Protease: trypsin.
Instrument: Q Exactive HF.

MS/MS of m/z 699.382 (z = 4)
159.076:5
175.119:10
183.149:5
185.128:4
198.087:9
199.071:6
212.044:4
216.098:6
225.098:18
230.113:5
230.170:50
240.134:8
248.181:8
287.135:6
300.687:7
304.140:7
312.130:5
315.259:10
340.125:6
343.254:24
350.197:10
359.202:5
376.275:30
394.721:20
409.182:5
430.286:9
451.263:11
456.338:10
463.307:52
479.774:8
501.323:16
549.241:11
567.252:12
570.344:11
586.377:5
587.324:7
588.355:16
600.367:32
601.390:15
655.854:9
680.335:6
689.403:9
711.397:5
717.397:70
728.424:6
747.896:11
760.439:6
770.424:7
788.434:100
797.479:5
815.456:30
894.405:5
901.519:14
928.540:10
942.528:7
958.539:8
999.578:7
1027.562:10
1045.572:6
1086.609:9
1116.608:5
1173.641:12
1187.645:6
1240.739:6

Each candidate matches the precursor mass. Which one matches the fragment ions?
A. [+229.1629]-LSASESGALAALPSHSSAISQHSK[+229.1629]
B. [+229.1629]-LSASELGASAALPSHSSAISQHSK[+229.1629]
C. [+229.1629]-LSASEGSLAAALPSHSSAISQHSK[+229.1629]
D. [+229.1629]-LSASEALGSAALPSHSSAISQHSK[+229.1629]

D, i.e. [+229.1629]-LSASEALGSAALPSHSSAISQHSK[+229.1629].

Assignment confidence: 0.99
Fragment matches:
  159.076 internal SA
  185.128 internal AL
  198.087 internal SQ-H2O
  216.098 internal SQ
  225.098 internal SH
  230.113 internal SAA
  230.170 intact tag
  287.135 internal GSAA
  300.687 y3^2
  312.130 internal SHS
  315.259 a1
  343.254 b1
  376.275 y1
  409.182 internal PSHS
  430.286 b2
  463.307 y2
  501.323 b3
  567.252 internal PSHSSA
  570.344 b4-H2O
  587.324 y9^2
  588.355 b4
  600.367 y3
  655.854 y10^2
  689.403 a5
  711.397 y4-NH3
  717.397 b5
  728.424 y4
  747.896 y12^2
  760.439 a6
  770.424 b6-H2O
  788.434 b6
  815.456 y5
  901.519 b7
  928.540 y6
  958.539 b8
  999.578 y7
  1027.562 b9-H2O
  1045.572 b9
  1086.609 y8
  1116.608 b10
  1173.641 y9
  1187.645 b11